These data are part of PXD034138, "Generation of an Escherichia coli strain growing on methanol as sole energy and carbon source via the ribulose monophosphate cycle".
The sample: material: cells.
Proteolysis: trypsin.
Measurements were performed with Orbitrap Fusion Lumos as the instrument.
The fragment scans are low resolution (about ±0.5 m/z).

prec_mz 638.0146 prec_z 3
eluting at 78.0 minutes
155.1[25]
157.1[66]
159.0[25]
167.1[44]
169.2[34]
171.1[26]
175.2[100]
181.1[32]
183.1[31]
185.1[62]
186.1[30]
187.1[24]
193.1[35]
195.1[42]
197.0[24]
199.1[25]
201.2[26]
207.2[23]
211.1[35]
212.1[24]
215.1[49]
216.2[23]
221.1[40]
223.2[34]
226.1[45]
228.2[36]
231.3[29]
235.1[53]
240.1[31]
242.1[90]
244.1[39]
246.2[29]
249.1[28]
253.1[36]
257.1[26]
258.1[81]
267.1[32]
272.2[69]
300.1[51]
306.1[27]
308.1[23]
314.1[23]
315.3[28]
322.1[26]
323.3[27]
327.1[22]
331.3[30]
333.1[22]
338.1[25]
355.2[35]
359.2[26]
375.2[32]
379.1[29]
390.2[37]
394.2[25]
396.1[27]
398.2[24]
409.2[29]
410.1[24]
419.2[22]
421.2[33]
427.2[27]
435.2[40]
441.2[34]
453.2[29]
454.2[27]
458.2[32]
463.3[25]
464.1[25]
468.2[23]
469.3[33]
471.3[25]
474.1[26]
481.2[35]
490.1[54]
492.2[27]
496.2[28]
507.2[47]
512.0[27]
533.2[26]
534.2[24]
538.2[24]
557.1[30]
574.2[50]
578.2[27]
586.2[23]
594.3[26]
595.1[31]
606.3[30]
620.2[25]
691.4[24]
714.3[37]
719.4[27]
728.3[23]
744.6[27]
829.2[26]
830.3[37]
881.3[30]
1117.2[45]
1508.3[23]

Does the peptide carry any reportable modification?
No modification to report.

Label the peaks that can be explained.
242.1 b3; 157.1 a2; 185.1 b2; 574.2 y5; 390.2 y3; 267.1 b5++; 881.3 y8; 744.6 y7; 719.4 b7; 533.2 b5; 691.4 a7

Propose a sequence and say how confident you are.
#1 LAGYKDALAQHGIALNEK (confidence 99%)

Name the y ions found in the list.
y3, y5, y7 and y8.

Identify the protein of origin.
HTH-type transcriptional regulator AscG (ascG, P24242), residues 198 to 215.

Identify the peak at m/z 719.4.
The identity of the m/z 719.4 peak is b7: the first 7 residues (LAGYKDA), charge 1+.

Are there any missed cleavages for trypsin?
missed=1; after K5.